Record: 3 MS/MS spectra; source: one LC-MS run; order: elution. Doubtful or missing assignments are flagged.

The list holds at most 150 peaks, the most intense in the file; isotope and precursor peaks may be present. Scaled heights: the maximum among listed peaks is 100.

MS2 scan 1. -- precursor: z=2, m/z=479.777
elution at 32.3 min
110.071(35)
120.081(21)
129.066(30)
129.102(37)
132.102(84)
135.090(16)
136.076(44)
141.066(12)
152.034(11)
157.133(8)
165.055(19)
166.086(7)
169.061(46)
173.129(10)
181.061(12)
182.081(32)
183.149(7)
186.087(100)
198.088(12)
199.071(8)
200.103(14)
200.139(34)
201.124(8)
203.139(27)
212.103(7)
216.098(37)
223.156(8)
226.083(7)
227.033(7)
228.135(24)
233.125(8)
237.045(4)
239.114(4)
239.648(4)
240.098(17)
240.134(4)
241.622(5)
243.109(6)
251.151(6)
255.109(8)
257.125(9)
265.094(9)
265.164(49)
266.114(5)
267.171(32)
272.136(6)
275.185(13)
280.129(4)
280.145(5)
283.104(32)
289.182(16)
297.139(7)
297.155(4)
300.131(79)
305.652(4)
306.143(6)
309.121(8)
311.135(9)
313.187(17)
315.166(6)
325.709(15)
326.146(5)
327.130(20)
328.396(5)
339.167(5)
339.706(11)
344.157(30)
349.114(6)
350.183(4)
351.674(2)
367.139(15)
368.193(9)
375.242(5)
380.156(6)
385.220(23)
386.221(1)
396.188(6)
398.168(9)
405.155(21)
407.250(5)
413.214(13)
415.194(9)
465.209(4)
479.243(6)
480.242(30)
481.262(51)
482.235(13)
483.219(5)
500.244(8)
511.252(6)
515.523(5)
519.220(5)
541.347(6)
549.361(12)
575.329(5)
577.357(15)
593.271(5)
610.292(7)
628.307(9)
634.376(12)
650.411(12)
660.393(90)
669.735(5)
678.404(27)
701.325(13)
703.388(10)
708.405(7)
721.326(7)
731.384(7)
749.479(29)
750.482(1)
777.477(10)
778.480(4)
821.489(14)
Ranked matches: {"HIRAVTVY": "90%"}
Assignments: imm H = 110.071, imm Y = 136.076, y(1) = 182.081, a(2) = 223.156, b(4)²⁺ = 239.648, b(2) = 251.151, b(5)²⁺ = 289.182, b(6)²⁺ = 339.706, b(3) = 407.250, a(5) = 549.361, b(5) = 577.357, a(6) = 650.411, b(6)-H2O = 660.393, b(6) = 678.404, y(6) = 708.405, a(7) = 749.479, a(7)+i = 750.482, b(7) = 777.477, b(7)+i = 778.480, y(7) = 821.489

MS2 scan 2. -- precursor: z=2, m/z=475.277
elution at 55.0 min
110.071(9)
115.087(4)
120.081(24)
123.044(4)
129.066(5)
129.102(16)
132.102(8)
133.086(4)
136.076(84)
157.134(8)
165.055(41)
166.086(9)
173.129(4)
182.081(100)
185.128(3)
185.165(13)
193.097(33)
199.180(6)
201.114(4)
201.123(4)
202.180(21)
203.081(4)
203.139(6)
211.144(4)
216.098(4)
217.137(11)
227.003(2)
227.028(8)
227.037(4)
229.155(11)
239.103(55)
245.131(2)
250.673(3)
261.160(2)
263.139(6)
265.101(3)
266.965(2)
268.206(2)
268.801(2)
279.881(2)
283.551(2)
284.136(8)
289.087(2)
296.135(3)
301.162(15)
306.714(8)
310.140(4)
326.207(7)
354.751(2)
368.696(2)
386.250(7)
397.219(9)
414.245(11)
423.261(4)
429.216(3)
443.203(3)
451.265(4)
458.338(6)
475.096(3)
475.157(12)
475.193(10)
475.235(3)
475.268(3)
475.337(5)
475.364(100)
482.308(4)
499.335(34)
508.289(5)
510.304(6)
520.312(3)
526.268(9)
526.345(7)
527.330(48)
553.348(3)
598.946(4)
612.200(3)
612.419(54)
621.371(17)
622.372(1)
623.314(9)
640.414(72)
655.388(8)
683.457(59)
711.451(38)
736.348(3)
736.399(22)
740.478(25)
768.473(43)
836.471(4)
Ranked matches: {"SGRLLLAGY": "95%"}
Assignments: int. AG = 129.066, imm Y = 136.076, int. LA-CO = 157.134, y(1) = 182.081, int. LA = 185.128, y(2) = 239.103, b(3)-NH3 = 284.136, b(3) = 301.162, y(3) = 310.140, a(4) = 386.250, b(4)-NH3 = 397.219, b(4) = 414.245, a(5) = 499.335, b(5)-NH3 = 510.304, b(5) = 527.330, a(6) = 612.419, b(6) = 640.414, a(7) = 683.457, b(7) = 711.451, a(8) = 740.478, b(8) = 768.473

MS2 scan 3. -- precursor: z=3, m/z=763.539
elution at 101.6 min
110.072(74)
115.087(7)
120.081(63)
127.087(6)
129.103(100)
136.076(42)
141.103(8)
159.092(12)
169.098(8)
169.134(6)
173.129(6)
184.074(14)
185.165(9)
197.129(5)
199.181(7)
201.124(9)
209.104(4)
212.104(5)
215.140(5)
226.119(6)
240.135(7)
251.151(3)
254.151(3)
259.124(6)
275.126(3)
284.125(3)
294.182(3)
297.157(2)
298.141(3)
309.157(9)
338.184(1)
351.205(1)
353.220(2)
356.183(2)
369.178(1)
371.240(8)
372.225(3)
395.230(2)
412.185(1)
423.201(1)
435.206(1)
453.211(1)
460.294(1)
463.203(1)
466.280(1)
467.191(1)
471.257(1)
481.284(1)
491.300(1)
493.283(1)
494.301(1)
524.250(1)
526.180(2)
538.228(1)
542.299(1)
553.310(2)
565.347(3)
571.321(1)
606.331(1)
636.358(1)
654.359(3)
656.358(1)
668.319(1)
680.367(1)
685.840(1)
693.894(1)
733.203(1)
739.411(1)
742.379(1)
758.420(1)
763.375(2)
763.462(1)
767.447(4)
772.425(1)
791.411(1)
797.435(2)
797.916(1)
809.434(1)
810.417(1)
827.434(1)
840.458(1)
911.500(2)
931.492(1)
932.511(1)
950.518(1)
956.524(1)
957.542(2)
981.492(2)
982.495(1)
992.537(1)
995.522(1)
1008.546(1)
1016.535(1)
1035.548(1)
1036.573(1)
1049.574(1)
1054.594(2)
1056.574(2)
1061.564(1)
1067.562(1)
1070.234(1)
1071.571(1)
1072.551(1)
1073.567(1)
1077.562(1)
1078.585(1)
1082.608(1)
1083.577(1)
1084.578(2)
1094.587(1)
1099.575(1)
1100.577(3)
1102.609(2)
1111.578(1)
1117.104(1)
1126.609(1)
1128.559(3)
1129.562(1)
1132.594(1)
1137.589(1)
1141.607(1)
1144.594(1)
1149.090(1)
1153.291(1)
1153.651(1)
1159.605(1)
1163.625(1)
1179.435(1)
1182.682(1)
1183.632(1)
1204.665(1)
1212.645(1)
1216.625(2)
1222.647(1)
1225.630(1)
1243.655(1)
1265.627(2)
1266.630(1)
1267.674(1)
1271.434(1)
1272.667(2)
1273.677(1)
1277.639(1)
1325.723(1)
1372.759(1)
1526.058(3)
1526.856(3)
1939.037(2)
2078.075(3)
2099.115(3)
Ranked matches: no reliable match

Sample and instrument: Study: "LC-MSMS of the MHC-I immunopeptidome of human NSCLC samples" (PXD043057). The sample was taken from Homo sapiens. Proteogenomic study of the MHC class I immunopeptidome of primary non-small cell lung cancer tumors, using sample-specific RNA-seq databases to identify MHC I-associated peptides and classify them as mutated or unmutated tumor antigens. All runs are tumor samples from individual patients, some injected twice, with no treatment or control groups. Was there a digestion step? No, the peptides were measured without protease treatment. The experiment used orbitrap as its mass spectrometer.